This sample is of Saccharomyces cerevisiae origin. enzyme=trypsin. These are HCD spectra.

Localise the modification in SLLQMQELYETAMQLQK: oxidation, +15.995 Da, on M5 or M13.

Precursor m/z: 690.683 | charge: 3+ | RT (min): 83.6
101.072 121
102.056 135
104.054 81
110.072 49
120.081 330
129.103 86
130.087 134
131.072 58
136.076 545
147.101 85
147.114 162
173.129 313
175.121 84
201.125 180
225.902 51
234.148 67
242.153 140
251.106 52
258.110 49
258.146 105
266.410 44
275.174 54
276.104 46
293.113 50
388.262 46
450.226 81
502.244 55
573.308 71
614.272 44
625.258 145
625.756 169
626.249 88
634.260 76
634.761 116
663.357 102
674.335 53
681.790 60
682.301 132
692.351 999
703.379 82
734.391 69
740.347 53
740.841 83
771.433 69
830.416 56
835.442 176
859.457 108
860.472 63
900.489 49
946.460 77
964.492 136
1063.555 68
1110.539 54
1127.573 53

y5 at 663.357, y7 at 835.442 and y8 at 964.492 can be explained by M13 but not by M5. Modification site M13, peptide SLLQMQELYETAM(ox)QLQK.

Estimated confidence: 0.99
Peak identities: {"136.08": "imm Y", "173.13": "a2", "201.13": "b2", "835.44": "y7", "147.11": "y1", "964.49": "y8", "102.06": "imm E", "130.09": "y1-NH3", "101.07": "imm Q", "258.15": "y2-NH3", "663.36": "y5", "129.10": "y1-H2O", "104.05": "imm M", "573.31": "b5", "734.39": "y6", "1063.56": "y9-CH4SO", "830.42": "b7", "275.17": "y2", "900.49": "y8-CH4SO", "388.26": "y3"}